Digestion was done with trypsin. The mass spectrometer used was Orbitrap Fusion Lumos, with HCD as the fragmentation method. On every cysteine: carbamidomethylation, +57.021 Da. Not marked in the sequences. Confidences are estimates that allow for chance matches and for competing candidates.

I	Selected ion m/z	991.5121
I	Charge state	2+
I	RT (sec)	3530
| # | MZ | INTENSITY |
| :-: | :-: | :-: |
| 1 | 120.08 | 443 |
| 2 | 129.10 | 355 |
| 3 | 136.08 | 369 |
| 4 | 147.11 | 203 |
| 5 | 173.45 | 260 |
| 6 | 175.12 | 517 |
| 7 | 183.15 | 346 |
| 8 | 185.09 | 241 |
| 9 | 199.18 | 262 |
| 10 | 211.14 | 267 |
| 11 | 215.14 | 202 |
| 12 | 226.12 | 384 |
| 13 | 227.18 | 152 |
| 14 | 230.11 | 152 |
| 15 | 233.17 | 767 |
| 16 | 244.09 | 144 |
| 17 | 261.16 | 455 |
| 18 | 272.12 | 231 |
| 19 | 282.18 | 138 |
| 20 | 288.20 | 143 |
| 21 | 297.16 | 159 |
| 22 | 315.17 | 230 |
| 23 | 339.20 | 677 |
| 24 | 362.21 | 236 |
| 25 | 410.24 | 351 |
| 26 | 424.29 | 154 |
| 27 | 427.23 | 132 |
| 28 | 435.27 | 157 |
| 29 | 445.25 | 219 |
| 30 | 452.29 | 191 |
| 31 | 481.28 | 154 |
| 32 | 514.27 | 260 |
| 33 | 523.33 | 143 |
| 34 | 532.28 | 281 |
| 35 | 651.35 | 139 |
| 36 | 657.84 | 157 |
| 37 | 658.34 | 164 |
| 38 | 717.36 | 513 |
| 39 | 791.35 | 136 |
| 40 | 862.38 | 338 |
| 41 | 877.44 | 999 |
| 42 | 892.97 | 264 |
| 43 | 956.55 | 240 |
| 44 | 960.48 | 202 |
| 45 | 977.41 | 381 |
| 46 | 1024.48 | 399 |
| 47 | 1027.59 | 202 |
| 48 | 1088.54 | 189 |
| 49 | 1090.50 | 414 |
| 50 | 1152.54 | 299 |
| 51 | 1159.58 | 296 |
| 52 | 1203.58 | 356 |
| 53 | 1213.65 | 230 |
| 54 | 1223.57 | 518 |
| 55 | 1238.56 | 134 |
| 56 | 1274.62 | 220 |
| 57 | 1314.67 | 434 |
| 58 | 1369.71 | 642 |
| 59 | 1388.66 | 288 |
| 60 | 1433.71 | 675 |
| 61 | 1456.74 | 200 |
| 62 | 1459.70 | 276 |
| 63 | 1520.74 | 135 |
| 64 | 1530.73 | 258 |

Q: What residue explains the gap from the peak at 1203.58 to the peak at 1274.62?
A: The residue matching the gap of 71.04 is alanine (A), residue mass 71.04.

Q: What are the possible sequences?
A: LPQIAANALLDACTGSNPR
Conf.: firm
Alternative assignments: none close

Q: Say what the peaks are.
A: 175.12 [y1], 791.35 [y7], 862.38 [y8], 977.41 [y9], 1090.50 [y10], 1203.58 [y11], 1274.62 [y12], 1388.66 [y13], 1459.70 [y14], 1530.73 [y15], 211.14 [b2], 339.20 [b3], 452.29 [b4], 523.33 [b5], 877.44 [y17-H2O++], 183.15 [a2], 424.29 [a4], 410.24 [int. PQIA], 481.28 [int. PQIAA]